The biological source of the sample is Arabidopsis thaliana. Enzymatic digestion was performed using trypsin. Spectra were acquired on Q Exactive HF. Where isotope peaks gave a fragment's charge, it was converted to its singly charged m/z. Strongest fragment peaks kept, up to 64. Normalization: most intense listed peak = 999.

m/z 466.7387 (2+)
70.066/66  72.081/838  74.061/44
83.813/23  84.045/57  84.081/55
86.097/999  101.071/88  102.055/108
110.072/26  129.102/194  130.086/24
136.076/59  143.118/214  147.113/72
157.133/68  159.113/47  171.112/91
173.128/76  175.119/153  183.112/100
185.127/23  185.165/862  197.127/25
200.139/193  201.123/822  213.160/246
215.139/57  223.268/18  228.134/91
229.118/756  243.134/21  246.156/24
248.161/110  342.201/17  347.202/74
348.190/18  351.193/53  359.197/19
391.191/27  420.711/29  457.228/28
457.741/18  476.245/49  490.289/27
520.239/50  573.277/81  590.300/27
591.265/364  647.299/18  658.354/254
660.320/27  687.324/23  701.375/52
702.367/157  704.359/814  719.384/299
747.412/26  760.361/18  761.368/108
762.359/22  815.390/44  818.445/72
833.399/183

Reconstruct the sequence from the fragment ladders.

The precursor has m/z 466.7387 and charge 2+, which gives a neutral mass of 931.463 Da.

y series from the C-terminal end, starting value H2O + H+ (19.018):
y1 175.119: +156.101 = R
y2 246.156: +71.037 = A
y3 347.202: +101.046 = T
y4 476.245: +129.043 = E
y5 591.265: +115.020 = perhaps D
y6 704.359: +113.094 = L/I
y7 833.399: +129.040 = E
Final y -> MH+: 99.07 = V

We read the b series from the N-terminus, starting from a proton (1.007):
b2 229.118: +228.111 = possibly D + L/I, or E + V, or M + P (order not shown)
b3 342.201: +113.083 = L/I
b4 457.228: +115.027 = perhaps D
b6 687.324: +230.096 = possibly E + T, or M + V (order not shown)
Step from the last b ion to MH+ less water: 227.14 = possibly A + R, or L/I + N, or Q + V (order not shown)

The steps fix VEL[115.027 Da]ETAR, where a mass stands for residues that they leave open. Leu and Ile weigh the same, so both are written L.

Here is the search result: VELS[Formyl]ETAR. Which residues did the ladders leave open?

S[Formyl] accounts for the 115.027 gap (calc. 115.027).
Peptide mass: 931.461 Da (calculated).

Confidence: probable
Matched peaks: y1+ (175.12); y2+ (246.16); y3+ (347.20); y4+ (476.25); y5+ (591.27); y6+ (704.36); y7+ (833.40); b2+ (229.12); b3+ (342.20); b4+ (457.23); b6+ (687.32); y7-H2O+ (815.39); a2+ (201.12); precursor-H2O++ (457.74); int. EL-CO (215.14); int. EL (243.13); immonium V (72.08); immonium T (74.06); immonium E-H2O (84.05); immonium L/I (86.10); immonium E (102.06)